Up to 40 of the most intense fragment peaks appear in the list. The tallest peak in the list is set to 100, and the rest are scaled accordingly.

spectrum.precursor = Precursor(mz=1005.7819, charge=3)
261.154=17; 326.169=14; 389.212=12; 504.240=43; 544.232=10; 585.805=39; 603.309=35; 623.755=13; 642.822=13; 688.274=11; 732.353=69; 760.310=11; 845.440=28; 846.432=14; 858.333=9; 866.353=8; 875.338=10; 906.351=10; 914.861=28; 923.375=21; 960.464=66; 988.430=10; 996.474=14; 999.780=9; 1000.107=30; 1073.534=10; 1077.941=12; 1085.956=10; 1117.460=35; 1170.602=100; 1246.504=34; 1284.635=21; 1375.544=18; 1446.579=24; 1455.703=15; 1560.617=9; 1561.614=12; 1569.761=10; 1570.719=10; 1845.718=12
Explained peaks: 261.154 -> y2 +NK, 389.212 -> y3 +Q, 504.240 -> y4 +D, 603.309 -> y5 +V, 732.353 -> y6 +E, 845.440 -> y7 +I, 960.464 -> y8 +D, 1073.534 -> y9 +I, 1170.602 -> y10 +P, 585.805 -> y10^2, 1284.635 -> y11 +N, 642.822 -> y11^2, 1455.703 -> y13 +GN, 1569.761 -> y14 +N, 544.232 -> b4, 760.310 -> b6 +SE, 875.338 -> b7 +D, 1117.460 -> b9 +EL, 1246.504 -> b10 +E, 623.755 -> b10^2, 1375.544 -> b11 +E, 688.274 -> b11^2, 1446.579 -> b12 +A, 1560.617 -> b13 +N, 866.353 -> b15^2 +GN, 1845.718 -> b16 +N, 923.375 -> b16^2, 1085.956 -> b19^2 +PID, 914.861 -> b16-NH3^2, 999.780 -> p-H2O^3, 1000.107 -> p-NH3^3, 326.169 -> internal PID, 1561.614 -> b13 isotope
ID: EREESEDELEEANGNNPIDIEVDQNK (prob. 0.99)
Mods: none; Calculated mass: 3014.3225 Da; Error: +0.5 ppm; Matched intensity: 91%; Precursor neutral mass: 3014.324 Da; Order taken from the database: E1-E4, S5-E6, E8-L9, G14-N15, N25-K26

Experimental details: The sample: run type: standard. Fragmentation: HCD. Material: synthetic peptides.